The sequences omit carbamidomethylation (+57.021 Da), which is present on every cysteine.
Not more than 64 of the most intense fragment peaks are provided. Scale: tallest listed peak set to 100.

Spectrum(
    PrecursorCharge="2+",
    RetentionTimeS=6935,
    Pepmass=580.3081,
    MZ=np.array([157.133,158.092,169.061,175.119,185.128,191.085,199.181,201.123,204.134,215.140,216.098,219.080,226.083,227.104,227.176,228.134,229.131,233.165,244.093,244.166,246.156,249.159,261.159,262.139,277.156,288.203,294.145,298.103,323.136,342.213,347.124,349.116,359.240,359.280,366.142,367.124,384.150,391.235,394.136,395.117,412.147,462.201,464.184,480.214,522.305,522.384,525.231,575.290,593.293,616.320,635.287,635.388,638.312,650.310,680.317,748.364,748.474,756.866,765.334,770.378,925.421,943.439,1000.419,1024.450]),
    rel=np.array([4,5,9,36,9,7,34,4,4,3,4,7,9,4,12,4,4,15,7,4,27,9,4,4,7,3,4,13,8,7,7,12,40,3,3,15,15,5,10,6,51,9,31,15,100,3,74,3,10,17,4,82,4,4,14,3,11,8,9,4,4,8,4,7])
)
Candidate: [Gln->pyro-Glu]-QGENLLYLAR (prob. 99%)
Modified residues: cyclisation to pyroglutamate on the N-terminus; Mass error: -1.4 ppm; Matched intensity: 68%; Neutral mass: 1158.602 Da
Peak annotations:
157.133	int LA-CO
158.092	y1-NH3
169.061	b2
175.119	y1
185.128	int LA
199.181	int LL-CO
216.098	int EN-CO
226.083	int EN-H2O
227.176	int LL
228.134	int NL
229.131	y2-NH3
244.093	int EN
246.156	y2
249.159	int LY-CO
277.156	int LY
298.103	b3
342.213	y3-NH3
359.240	y3
384.150	a4
394.136	b4-H2O
395.117	b4-NH3
412.147	b4
522.305	y4
525.231	b5
635.388	y5
638.312	b6
748.474	y6

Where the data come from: Digest: trypsin. Which instrument? Q Exactive.